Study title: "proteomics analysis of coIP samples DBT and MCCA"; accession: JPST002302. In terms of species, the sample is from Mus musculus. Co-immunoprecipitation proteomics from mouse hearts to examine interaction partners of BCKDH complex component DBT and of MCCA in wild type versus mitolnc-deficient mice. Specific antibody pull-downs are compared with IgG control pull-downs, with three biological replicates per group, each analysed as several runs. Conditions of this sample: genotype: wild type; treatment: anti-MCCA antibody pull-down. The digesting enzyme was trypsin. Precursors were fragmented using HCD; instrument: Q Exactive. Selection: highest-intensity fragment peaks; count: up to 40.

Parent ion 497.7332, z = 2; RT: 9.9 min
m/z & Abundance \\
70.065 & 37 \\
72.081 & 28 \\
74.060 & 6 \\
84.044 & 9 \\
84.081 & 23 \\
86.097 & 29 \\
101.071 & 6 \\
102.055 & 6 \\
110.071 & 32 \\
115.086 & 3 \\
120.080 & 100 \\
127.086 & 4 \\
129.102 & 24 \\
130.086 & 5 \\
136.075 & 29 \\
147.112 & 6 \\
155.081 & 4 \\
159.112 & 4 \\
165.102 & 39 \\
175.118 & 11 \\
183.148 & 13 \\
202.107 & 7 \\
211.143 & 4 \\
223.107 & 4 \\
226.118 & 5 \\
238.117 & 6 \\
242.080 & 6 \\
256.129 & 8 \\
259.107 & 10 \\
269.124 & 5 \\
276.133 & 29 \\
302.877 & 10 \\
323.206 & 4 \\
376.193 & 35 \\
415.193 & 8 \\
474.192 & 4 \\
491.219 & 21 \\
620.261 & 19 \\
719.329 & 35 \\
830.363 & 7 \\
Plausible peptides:
- FQVEN(+0.98)SNR, 95%
- FQVENSN(+0.98)R, 5%
The site of the modification is ambiguous.
PTMs: deamidation on N5; Elemental formula: C41H63N13O16; Monoisotopic mass: 993.4516 Da; Error: +0.3 ppm; Explained intensity: 51%; Backbone bonds with an ion: 5 of 7; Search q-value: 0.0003; Neutral mass: 993.452 Da; Order not fixed by the main ion series: F1-Q2, S6-N7
Marked peaks, assuming the first:
ion	m/z
immonium V	72.081
immonium E-H2O	84.044
immonium Q	101.071
immonium E	102.055
immonium F	120.080
y1	175.118
b2-NH3	259.107
b2	276.133
y3	376.193
y7-H2O++	415.193
y4-NH3	474.192
y4	491.219
y5	620.261
y6	719.329
y7-NH3	830.363